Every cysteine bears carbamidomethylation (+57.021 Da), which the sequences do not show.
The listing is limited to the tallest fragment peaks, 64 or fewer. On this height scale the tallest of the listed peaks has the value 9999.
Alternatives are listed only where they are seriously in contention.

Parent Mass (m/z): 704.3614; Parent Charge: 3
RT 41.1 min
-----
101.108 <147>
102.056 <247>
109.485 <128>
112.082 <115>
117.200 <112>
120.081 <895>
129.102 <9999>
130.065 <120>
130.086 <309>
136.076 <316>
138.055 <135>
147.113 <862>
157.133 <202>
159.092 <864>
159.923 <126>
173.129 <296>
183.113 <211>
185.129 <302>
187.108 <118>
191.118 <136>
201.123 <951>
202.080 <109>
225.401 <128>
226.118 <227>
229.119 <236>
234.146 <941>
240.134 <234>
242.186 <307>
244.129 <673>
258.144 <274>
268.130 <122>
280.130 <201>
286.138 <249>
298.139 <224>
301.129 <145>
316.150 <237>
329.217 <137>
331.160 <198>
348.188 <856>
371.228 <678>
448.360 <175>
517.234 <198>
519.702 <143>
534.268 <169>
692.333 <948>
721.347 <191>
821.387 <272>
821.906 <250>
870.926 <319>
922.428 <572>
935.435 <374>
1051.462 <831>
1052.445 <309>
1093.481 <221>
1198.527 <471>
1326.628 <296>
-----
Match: IKEVSIDKFETEGTWNSK
Probability correct: 99%
Next best: -
Calculated monoisotopic mass: 2110.0582 Da; Bond coverage: 13 of 17; Measured neutral mass: 2110.062 Da
Interpreted peaks:
147.113: y1
234.146: y2
348.188: y3
534.268: y4
692.333: y6
821.387: y7
922.428: y8
1051.462: y9
1198.527: y10
1326.628: y11
721.347: y12²⁺
870.926: y15²⁺
935.435: y16²⁺
242.186: b2
371.228: b3
129.102: y1-H2O
130.086: y1-NH3
331.160: y3-NH3
517.234: y4-NH3
298.139: internal EVS-H2O
316.150: internal EVS
101.108: Imm-K
102.056: Imm-E
120.081: Imm-F
159.092: Imm-W

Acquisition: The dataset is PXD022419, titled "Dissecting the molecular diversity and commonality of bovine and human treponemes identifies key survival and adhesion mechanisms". Conditions of this sample: organism: Treponema pedis; material: cell pellet. The enzyme used for digestion was trypsin. Spectrometer: Q Exactive.